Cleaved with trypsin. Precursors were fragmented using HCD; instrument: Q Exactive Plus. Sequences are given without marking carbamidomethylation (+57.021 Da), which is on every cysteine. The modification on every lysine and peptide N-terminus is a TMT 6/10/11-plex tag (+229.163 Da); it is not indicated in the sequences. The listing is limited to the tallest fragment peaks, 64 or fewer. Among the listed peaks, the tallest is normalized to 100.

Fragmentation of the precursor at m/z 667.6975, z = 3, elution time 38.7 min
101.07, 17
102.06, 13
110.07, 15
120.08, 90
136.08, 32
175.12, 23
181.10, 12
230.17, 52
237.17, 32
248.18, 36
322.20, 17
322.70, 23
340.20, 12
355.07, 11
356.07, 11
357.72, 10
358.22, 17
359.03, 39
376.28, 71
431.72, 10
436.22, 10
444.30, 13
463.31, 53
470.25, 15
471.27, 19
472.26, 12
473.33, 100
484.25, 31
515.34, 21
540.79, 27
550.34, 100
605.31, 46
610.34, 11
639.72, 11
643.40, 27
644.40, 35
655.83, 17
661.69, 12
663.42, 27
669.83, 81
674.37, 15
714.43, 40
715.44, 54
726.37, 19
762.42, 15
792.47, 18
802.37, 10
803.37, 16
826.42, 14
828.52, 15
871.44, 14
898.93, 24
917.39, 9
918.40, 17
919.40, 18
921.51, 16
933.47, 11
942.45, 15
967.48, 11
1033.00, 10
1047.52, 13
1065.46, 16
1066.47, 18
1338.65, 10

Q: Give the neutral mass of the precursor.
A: 2000.071 Da [(m/z − 1.00728) × 3].

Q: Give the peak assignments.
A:
376.28: y1
463.31: y2
550.34: y3
663.42: y4
792.47: y5
921.51: y6
967.48: b6
484.25: b6 2+
540.79: b7 2+
605.31: b8 2+
1338.65: b9
669.83: b9 2+
726.37: b10 2+
661.69: precursor-H2O 3+
102.06: imm E
136.08: imm Y
230.17: whole tag

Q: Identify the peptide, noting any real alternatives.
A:
1. REAMSYIEEISSK	99%

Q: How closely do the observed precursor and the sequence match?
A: Theory gives m/z 667.6958; the error is then +2.6 ppm.

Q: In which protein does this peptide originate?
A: Histidine kinase (DQK91_03075, A0A6P1ZKP8), residues 289 to 301.

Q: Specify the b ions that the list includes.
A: b6, b7, b8, b9 and b10.